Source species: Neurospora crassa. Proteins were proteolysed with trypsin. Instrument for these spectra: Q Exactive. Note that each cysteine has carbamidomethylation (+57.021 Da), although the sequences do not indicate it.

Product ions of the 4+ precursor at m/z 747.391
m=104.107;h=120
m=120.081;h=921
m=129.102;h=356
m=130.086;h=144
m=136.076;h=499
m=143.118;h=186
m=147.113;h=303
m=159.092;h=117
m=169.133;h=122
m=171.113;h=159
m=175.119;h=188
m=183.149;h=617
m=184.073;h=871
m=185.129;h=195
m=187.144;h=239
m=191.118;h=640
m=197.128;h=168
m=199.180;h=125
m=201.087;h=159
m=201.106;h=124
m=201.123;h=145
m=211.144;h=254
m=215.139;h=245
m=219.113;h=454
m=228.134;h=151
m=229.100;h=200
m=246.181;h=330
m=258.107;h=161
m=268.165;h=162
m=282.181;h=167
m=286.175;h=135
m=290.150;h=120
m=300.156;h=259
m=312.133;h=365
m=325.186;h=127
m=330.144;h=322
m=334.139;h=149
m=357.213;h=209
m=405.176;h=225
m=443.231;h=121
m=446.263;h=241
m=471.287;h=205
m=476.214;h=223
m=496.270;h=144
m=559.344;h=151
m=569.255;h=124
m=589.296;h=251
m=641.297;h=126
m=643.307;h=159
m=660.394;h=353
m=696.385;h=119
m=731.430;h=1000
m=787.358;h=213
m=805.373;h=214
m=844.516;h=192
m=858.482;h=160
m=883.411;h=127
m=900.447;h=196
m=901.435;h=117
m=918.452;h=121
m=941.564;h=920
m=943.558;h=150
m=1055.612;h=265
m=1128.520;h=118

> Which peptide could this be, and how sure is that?
AFADALDTIPMTLAENSGLNPIATLAEVK, almost certain

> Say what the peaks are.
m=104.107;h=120 [unknown]
m=120.081;h=921 [Imm-F]
m=129.102;h=356 [y1-H2O]
m=130.086;h=144 [y1-NH3]
m=136.076;h=499 [unknown]
m=143.118;h=186 [internal-GL-CO]
m=147.113;h=303 [y1]
m=159.092;h=117 [unknown]
m=169.133;h=122 [unknown]
m=171.113;h=159 [internal-GL]
m=175.119;h=188 [unknown]
m=183.149;h=617 [internal-IP-CO]
m=184.073;h=871 [unknown]
m=185.129;h=195 [internal-AL]
m=187.144;h=239 [internal-TI-CO]
m=191.118;h=640 [a2]
m=197.128;h=168 [internal-TI-H2O]
m=199.180;h=125 [unknown]
m=201.087;h=159 [internal-AE]
m=201.106;h=124 [internal-PM-CO]
m=201.123;h=145 [unknown]
m=211.144;h=254 [internal-IP]
m=215.139;h=245 [internal-TI]
m=219.113;h=454 [b2]
m=228.134;h=151 [internal-LN]
m=229.100;h=200 [internal-PM]
m=246.181;h=330 [y2]
m=258.107;h=161 [internal-ADA]
m=268.165;h=162 [internal-TLA-H2O]
m=282.181;h=167 [internal-PIA]
m=286.175;h=135 [internal-TLA]
m=290.150;h=120 [b3]
m=300.156;h=259 [internal-DAL]
m=312.133;h=365 [unknown]
m=325.186;h=127 [internal-LNP]
m=330.144;h=322 [unknown]
m=334.139;h=149 [internal-FAD]
m=357.213;h=209 [y3-H2O]
m=405.176;h=225 [b4]
m=443.231;h=121 [internal-TIPM]
m=446.263;h=241 [y4]
m=471.287;h=205 [y9++]
m=476.214;h=223 [b5]
m=496.270;h=144 [unknown]
m=559.344;h=151 [y5]
m=569.255;h=124 [unknown]
m=589.296;h=251 [b6]
m=641.297;h=126 [unknown]
m=643.307;h=159 [unknown]
m=660.394;h=353 [y6]
m=696.385;h=119 [unknown]
m=731.430;h=1000 [y7]
m=787.358;h=213 [b8-H2O]
m=805.373;h=214 [b8]
m=844.516;h=192 [y8]
m=858.482;h=160 [unknown]
m=883.411;h=127 [unknown]
m=900.447;h=196 [b9-H2O]
m=901.435;h=117 [unknown]
m=918.452;h=121 [b9]
m=941.564;h=920 [y9]
m=943.558;h=150 [unknown]
m=1055.612;h=265 [y10]
m=1128.520;h=118 [unknown]

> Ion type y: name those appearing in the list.
y1, y2, y4, y5, y6, y7, y8, y9 and y10.